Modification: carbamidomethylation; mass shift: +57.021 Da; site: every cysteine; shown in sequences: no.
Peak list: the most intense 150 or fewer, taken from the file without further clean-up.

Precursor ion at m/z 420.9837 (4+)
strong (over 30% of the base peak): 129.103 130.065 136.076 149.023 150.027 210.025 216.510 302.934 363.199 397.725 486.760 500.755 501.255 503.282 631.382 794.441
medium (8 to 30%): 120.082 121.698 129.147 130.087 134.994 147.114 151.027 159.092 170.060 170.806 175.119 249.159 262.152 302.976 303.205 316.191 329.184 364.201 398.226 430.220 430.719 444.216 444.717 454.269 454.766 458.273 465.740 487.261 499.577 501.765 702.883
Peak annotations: y1 at 147.114 | y3 at 303.205 | y5 at 503.282 | y6 at 631.382 | y6^2 at 316.191 | y7 at 794.441 | y7^2 at 397.725 | y8^2 at 454.269 | y1-H2O at 129.103 | y1-NH3 at 130.087 | y12-NH3^2 at 702.883 | TNL internal at 329.184 | immonium Y at 136.076 | immonium W at 159.092 | y7^2 M+1 at 398.226 | y8^2 M+1 at 454.766
Candidate peptides:
* MKWTNLLYKAEGVK | fairly confident
PTMs: none
Formula: C78H125N19O20S
Monoisotopic mass: 1679.9069 Da
Protein: Surfeit locus protein 6 (SURF6, O75683)
Protein positions: 268-281
Order not shown by the fragments: M1-L6, A10-E11, G12-V13

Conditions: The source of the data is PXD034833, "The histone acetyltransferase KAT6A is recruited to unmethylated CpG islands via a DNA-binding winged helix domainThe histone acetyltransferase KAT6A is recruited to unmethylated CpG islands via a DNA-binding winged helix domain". The material is from Homo sapiens. The sample: strain: HEK293; material: cells; extract: FLAG immunoprecipitation. The digest was prepared with trypsin. MS/MS on Q Exactive HF, fragmentation by HCD.